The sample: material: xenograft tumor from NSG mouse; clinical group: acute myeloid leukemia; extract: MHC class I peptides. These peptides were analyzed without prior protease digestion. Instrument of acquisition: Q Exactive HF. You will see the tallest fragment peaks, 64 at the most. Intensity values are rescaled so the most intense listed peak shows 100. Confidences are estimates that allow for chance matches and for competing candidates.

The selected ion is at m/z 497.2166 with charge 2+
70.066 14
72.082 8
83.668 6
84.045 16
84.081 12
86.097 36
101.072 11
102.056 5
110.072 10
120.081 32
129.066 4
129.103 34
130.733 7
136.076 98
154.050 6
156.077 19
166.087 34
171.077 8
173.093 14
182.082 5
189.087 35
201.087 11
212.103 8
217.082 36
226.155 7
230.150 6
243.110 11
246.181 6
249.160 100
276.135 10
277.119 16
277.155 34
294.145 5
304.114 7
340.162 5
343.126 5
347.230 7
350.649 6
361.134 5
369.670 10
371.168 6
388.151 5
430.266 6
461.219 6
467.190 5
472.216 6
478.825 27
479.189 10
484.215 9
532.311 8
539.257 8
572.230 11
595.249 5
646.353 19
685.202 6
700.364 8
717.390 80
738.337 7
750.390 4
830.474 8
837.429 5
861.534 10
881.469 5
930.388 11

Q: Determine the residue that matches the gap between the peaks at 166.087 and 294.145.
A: Gap 128.058: glutamine (Q), residue mass 128.059.

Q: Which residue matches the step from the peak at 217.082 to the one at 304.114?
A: Peak-to-peak difference 87.032; matches serine (S), residue mass 87.032.

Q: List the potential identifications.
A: SESGPNQQF [secure, 99%]

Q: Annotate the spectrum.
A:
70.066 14 immonium P
72.082 8 unassigned
83.668 6 unassigned
84.045 16 immonium E-H2O
84.081 12 unassigned
86.097 36 unassigned
101.072 11 immonium Q
102.056 5 immonium E
110.072 10 unassigned
120.081 32 immonium F
129.066 4 unassigned
129.103 34 unassigned
130.733 7 unassigned
136.076 98 unassigned
154.050 6 unassigned
156.077 19 unassigned
166.087 34 y_1
171.077 8 unassigned
173.093 14 unassigned
182.082 5 unassigned
189.087 35 a_2
201.087 11 unassigned
212.103 8 unassigned
217.082 36 b_2
226.155 7 unassigned
230.150 6 unassigned
243.110 11 unassigned
246.181 6 unassigned
249.160 100 unassigned
276.135 10 y_2-H2O
277.119 16 y_2-NH3
277.155 34 unassigned
294.145 5 y_2
304.114 7 b_3
340.162 5 int PNQ
343.126 5 b_4-H2O
347.230 7 unassigned
350.649 6 unassigned
361.134 5 b_4
369.670 10 unassigned
371.168 6 int NQQ
388.151 5 unassigned
430.266 6 unassigned
461.219 6 unassigned
467.190 5 unassigned
472.216 6 unassigned
478.825 27 unassigned
479.189 10 unassigned
484.215 9 unassigned
532.311 8 unassigned
539.257 8 unassigned
572.230 11 b_6
595.249 5 unassigned
646.353 19 unassigned
685.202 6 unassigned
700.364 8 unassigned
717.390 80 unassigned
738.337 7 unassigned
750.390 4 unassigned
830.474 8 unassigned
837.429 5 unassigned
861.534 10 unassigned
881.469 5 unassigned
930.388 11 unassigned

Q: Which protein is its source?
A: Ubiquilin-2 (UBQLN2, Q9UHD9), residues 551 to 559.

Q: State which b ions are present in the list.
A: b2, b3, b4 and b6.

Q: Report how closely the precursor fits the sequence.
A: Expected m/z 497.2172; deviation -1.3 ppm.

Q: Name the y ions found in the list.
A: y1 and y2.